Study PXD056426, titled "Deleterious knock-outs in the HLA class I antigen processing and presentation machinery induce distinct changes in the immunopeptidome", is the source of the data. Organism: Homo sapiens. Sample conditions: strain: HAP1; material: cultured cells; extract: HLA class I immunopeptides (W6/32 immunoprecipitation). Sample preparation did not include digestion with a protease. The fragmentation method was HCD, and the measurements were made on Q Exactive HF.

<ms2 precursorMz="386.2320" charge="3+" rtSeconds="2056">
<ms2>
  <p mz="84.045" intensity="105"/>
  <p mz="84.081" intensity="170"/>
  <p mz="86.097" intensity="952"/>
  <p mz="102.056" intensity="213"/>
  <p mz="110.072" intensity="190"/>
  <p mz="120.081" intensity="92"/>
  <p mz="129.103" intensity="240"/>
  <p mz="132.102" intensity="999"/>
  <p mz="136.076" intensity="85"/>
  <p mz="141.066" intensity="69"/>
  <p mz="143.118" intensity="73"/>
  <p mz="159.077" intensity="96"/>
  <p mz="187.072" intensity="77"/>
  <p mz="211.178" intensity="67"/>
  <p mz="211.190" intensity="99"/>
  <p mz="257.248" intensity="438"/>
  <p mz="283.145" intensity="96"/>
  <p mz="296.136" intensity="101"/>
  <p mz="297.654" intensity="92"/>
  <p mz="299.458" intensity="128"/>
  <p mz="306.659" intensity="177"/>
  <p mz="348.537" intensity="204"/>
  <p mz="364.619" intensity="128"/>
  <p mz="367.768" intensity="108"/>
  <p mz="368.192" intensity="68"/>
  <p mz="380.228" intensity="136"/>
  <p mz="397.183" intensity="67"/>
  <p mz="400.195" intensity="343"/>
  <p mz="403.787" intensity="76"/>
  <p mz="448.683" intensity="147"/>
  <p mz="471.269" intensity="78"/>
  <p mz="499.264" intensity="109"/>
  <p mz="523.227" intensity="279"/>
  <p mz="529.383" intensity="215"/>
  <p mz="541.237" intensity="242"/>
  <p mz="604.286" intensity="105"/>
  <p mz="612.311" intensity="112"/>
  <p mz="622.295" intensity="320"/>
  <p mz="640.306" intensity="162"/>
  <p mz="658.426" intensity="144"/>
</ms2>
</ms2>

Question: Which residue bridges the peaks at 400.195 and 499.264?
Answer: Subtraction gives 99.069, which matches the residue mass of valine (V) (99.068).

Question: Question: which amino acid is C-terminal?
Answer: It is leucine or isoleucine (L/I).

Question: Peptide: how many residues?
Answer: Number of residues: 9.

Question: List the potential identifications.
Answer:
1. RENVEKRIL [confident, 99%]

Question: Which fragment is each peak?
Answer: y1 at 132.102, y4 at 529.383, y5 at 658.426, b3 at 400.195, b4 at 499.264, a4 at 471.269, precursor-H2O+++ at 380.228, imm(E-H2O) at 84.045, imm(K-NH3) at 84.081, imm(L/I) at 86.097, imm(E) at 102.056

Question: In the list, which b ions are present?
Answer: b3 and b4.